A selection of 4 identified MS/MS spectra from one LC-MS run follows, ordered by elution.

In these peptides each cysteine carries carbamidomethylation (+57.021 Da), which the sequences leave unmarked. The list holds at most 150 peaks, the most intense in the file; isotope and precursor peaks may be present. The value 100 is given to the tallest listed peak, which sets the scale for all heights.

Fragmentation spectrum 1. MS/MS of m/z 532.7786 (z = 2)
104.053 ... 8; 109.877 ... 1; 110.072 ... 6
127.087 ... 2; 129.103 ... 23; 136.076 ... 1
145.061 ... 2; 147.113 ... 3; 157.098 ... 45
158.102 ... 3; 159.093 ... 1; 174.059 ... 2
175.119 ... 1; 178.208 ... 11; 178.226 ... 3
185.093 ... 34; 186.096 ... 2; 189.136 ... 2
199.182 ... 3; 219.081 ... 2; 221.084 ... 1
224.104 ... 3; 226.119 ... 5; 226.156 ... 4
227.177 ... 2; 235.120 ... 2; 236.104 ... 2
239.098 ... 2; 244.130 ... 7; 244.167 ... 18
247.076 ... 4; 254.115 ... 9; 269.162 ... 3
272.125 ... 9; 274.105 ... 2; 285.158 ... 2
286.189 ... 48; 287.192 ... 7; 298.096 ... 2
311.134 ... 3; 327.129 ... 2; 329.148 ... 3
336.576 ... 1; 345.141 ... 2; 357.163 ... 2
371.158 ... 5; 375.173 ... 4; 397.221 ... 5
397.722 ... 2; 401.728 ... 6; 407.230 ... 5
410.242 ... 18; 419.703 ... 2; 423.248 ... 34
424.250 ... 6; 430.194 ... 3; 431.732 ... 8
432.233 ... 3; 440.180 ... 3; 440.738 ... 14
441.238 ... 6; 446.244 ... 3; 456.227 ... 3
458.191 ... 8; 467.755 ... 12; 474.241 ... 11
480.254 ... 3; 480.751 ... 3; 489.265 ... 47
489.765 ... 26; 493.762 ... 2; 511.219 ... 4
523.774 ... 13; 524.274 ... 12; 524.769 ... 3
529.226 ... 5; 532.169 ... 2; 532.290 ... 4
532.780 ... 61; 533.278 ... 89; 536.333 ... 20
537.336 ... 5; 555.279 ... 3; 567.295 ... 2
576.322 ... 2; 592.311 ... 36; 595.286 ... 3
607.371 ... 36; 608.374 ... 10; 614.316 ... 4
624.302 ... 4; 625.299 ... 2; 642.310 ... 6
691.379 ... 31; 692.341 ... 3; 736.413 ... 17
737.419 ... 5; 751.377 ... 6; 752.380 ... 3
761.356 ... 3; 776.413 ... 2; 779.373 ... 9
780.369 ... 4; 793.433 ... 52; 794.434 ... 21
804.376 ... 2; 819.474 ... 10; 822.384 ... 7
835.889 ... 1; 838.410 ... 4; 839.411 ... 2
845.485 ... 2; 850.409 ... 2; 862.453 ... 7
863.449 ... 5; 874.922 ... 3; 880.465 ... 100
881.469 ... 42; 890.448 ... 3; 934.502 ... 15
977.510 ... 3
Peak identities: 189.136 [y1]; 286.189 [y2]; 423.248 [y3]; 536.333 [y4]; 607.371 [y5]; 736.413 [y6]; 793.433 [y7]; 397.221 [y7^2]; 880.465 [y8]; 440.738 [y8^2]; 489.265 [y9^2]; 185.093 [b2]; 272.125 [b3]; 329.148 [b4]; 458.191 [b5]; 529.226 [b6]; 642.310 [b7]; 779.373 [b8]; 269.162 [y2-NH3]; 776.413 [y7-NH3]; 862.453 [y8-H2O]; 431.732 [y8-H2O^2]; 480.254 [y9-H2O^2]; 254.115 [b3-H2O]; 311.134 [b4-H2O]; 440.180 [b5-H2O]; 511.219 [b6-H2O]; 624.302 [b7-H2O]; 761.356 [b8-H2O]; 157.098 [a2]; 244.130 [a3]; 430.194 [a5]; 614.316 [a7]; 751.377 [a8]; 523.774 [precursor-H2O^2]; 532.780 [precursor^2]; 145.061 [internal-SG]; 235.120 [internal-HP]; 274.105 [internal-SGE]; 345.141 [internal-SGEA]; 371.158 [internal-PSGE]; 555.279 [internal-PSGEAL]; 110.072 [imm H]; 158.102 [a2 isotope]; 186.096 [b2 isotope]; 287.192 [y2 isotope]; 397.722 [y7^2 isotope]; 424.250 [y3 isotope]; 432.233 [y8-H2O^2 isotope]; 441.238 [y8^2 isotope]; 489.765 [y9^2 isotope]; 524.274 [precursor-H2O^2 isotope]; 537.336 [y4 isotope]; 608.374 [y5 isotope]; 737.419 [y6 isotope]; 752.380 [a8 isotope]; 794.434 [y7 isotope]; 863.449 [y8-H2O isotope]; 881.469 [y8 isotope]
Call: SPSGEALHPR(me), 90%

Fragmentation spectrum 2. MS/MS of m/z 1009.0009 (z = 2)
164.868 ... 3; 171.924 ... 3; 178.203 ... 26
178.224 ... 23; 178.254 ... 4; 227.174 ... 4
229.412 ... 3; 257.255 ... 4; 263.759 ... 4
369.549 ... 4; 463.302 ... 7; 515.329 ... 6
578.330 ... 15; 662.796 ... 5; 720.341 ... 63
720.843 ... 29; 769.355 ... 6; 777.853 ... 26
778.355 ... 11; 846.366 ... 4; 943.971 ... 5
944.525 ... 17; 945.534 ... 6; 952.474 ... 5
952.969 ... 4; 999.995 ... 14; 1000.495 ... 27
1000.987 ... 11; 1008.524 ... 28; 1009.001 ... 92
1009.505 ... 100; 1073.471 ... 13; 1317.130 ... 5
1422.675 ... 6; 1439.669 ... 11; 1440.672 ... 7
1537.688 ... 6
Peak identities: 515.329 [y4]; 944.525 [y8]; 1439.669 [y12]; 720.341 [y12^2]; 777.853 [y13^2]; 227.174 [b2]; 463.302 [b4]; 578.330 [b5]; 1073.471 [b9]; 999.995 [precursor-H2O^2]; 1000.495 [precursor-NH3^2]; 1009.001 [precursor^2]; 720.843 [y12^2 isotope]; 778.355 [y13^2 isotope]; 945.534 [y8 isotope]; 1009.505 [precursor^2 isotope]; 1440.672 [y12 isotope]
Call: LIVHN(deam)GYCDGRSERNLL, 90%

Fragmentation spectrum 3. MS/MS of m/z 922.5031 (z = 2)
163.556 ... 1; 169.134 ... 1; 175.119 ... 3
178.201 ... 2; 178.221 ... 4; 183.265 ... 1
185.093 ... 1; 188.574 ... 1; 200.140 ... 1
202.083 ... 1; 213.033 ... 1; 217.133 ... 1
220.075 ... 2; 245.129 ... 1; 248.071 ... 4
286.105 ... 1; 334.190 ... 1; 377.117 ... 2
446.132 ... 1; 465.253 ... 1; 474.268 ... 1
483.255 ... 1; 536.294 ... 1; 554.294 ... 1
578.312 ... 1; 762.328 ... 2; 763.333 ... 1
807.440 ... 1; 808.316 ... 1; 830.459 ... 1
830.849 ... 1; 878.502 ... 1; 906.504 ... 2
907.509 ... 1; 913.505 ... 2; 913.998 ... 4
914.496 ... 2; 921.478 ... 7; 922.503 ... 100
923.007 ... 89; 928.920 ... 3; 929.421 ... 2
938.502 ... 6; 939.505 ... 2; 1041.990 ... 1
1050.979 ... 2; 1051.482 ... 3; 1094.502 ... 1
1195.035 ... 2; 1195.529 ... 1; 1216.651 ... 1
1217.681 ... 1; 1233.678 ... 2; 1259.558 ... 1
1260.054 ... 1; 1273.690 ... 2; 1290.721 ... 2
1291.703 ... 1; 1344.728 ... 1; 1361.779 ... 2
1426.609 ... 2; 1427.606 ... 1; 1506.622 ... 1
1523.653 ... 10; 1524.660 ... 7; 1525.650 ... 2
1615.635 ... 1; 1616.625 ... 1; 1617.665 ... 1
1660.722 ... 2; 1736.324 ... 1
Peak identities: 175.119 [y1]; 938.502 [y8]; 1233.678 [y11]; 1290.721 [y12]; 830.459 [y17^2]; 185.093 [b2]; 483.255 [b6]; 554.294 [b7]; 807.440 [b10]; 906.504 [b11]; 1216.651 [y11-NH3]; 1273.690 [y12-NH3]; 1344.728 [y13-NH3]; 465.253 [b6-H2O]; 913.505 [precursor-H2O^2]; 913.998 [precursor-NH3^2]; 922.503 [precursor^2]; 907.509 [b11 isotope]; 914.496 [precursor-NH3^2 isotope]; 923.007 [precursor^2 isotope]; 939.505 [y8 isotope]
Call: PSVGAAAGPVVPPCPGRVR, 90%

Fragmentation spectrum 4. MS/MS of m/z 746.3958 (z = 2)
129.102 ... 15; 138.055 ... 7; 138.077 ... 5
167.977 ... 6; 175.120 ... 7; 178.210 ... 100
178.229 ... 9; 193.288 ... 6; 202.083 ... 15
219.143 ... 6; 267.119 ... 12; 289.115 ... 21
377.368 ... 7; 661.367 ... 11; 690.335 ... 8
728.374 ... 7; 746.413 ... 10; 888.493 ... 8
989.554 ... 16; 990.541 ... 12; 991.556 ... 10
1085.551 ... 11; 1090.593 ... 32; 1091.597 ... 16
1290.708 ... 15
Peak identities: 175.120 [y1]; 661.367 [y5]; 888.493 [y7]; 989.554 [y8]; 1090.593 [y9]; 1290.708 [y11]; 202.083 [b2]; 289.115 [b3]; 1091.597 [y9 isotope]
Call: SNSLTTNIMEILR, 99%

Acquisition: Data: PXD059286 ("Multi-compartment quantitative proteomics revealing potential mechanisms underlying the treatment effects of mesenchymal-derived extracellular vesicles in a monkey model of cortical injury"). Species: Macaca mulatta. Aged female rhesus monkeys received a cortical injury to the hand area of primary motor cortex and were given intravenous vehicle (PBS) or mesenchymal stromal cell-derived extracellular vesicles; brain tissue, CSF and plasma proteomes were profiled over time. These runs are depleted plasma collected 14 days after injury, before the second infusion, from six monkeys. Sample conditions: material: depleted plasma; health: cortical injury of primary motor cortex; time: 14 days after injury (before second infusion). enzyme=trypsin. The mass spectrometer used was Orbitrap Fusion Lumos, with HCD as the fragmentation method.